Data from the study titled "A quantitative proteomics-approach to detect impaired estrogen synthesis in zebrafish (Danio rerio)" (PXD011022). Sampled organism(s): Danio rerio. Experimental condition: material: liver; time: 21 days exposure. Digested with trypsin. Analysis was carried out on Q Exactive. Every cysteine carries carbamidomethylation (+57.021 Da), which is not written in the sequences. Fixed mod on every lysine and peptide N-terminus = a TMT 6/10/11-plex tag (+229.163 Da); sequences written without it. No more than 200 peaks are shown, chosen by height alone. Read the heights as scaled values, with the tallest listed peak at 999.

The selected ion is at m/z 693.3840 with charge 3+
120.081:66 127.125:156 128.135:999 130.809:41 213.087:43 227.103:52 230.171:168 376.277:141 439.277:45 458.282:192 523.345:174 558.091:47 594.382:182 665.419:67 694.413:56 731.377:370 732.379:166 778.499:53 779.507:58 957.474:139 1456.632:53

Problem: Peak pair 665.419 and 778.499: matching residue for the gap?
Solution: For a gap of 113.080, the match is leucine or isoleucine (L/I), with residue mass 113.084.

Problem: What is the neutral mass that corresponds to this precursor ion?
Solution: 2077.130 Da = 3 × (m/z − 1.00728).

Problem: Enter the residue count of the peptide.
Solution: The peptide is 15 residues long.

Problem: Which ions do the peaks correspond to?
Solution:
mz,ion
376.277,y1
523.345,y2
594.382,y3
665.419,y4
778.499,y5
458.282,b2
731.377,b5
957.474,b7
213.087,int DP
227.103,int PE
120.081,F immonium
230.171,intact tag
127.125,reporter ion
128.135,reporter ion
732.379,b5 13C

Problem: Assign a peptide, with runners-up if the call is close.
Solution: LN(+0.98)GTDPEETILAAFK
Confidence: high, 98%

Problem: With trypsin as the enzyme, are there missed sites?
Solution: Zero missed sites.